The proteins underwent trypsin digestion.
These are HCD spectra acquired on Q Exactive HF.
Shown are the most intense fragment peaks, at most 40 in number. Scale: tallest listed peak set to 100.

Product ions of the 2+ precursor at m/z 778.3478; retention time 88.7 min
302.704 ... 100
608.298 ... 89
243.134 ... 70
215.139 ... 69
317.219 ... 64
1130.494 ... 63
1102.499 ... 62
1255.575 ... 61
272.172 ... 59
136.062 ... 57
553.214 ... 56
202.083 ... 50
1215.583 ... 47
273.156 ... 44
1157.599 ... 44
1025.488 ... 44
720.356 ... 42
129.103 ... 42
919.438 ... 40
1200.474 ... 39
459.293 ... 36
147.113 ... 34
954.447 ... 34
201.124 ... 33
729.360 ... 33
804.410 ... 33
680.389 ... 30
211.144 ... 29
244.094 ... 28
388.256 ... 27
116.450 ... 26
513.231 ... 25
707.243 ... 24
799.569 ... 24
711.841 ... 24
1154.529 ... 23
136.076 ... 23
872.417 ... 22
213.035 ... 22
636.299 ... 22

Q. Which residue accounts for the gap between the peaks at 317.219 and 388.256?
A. The step is 71.037; alanine (A) has residue mass 71.037 and matches it.

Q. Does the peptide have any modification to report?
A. Yes, it has phosphorylation on S4.

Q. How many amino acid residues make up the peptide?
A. 14 amino acid residues.

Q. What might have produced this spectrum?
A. {"ELLS[Phospho]NDESEAAGLK": "99%"}

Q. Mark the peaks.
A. 129.103 = y1-H2O | 147.113 = y1 | 215.139 = a2 | 243.134 = b2 | 317.219 = y3 | 388.256 = y4 | 459.293 = y5 | 608.298 = y12-H3PO4++ | 729.360 = precursor-H3PO4++ | 804.410 = y8 | 919.438 = y9 | 1102.499 = y11-H3PO4 | 1200.474 = y11 | 1215.583 = y12-H3PO4

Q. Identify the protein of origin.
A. PH and SEC7 domain-containing protein 3 (PSD3, Q9NYI0), residues 994 to 1007.

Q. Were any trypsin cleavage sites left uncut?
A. Zero missed sites.

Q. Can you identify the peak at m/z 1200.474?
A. Assignment for m/z 1200.474: y11, i.e. the last 11 residues (SNDESEAAGLK), charge 1+.